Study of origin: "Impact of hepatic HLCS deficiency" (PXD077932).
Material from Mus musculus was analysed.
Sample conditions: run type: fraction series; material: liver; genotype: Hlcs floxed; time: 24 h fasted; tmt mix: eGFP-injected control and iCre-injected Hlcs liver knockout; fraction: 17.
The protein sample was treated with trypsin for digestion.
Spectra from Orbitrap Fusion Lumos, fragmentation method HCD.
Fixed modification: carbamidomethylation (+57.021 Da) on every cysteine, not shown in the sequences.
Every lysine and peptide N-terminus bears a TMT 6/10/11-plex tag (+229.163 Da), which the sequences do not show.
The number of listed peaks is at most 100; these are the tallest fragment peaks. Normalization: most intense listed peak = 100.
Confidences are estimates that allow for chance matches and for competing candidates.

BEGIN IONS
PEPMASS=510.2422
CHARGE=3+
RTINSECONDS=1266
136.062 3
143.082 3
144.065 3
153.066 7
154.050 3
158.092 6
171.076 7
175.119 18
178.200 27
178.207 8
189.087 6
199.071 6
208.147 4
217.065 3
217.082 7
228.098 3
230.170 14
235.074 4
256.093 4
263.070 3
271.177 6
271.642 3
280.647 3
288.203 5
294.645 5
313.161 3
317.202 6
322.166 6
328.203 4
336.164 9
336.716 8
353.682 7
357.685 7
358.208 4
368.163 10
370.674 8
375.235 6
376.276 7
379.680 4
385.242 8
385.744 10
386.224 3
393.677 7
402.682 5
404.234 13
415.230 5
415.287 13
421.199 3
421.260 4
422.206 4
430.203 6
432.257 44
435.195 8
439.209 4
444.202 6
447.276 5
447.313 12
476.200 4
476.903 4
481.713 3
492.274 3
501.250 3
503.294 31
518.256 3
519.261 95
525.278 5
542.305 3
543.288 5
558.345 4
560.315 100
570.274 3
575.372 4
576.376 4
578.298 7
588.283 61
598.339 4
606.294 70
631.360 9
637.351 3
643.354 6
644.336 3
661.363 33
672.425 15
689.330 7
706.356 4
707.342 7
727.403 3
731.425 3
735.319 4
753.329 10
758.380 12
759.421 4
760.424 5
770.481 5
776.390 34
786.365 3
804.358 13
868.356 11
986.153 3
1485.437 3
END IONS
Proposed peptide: SSDSM[Oxidation]DTGAGSIR (prob. 99%)
Modified residues: oxidation on M5; Monoisotopic mass: 1527.7038 Da; Precursor mass error: +0.6 ppm; Matched intensity: 65%; Bonds covered: 12 of 12; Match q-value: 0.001; From protein: ATPase inhibitor, mitochondrial (Atp5if1, O35143); Protein positions: 29-41; Precursor neutral mass: 1527.705 Da; Termini: one end was not made by the enzyme
Fragment matches:
175.119 y1 +R
288.203 y2 +I
375.235 y3 +S
432.257 y4 +G
503.294 y5 +A
560.315 y6 +G
661.363 y7 +T
776.390 y8 +D
317.202 b1 +S
404.234 b2 +S
519.261 b3 +D
606.294 b4 +S
753.329 b5 +M[Oxidation]
868.356 b6 +D
158.092 y1-NH3
271.177 y2-NH3
358.208 y3-NH3
415.230 y4-NH3
542.305 y6-H2O
543.288 y6-NH3
643.354 y7-H2O
644.336 y7-NH3
758.380 y8-H2O
386.224 b2-H2O
501.250 b3-H2O
588.283 b4-H2O
689.330 b5-CH4SO
735.319 b5-H2O
804.358 b6-CH4SO
578.298 a4
189.087 internal-DT-CO
199.071 internal-DT-H2O
217.065 internal-SM[Oxidation]-H2O
217.082 internal-DT
235.074 internal-SM[Oxidation]
263.070 internal-M[Oxidation]D
230.170 tag ion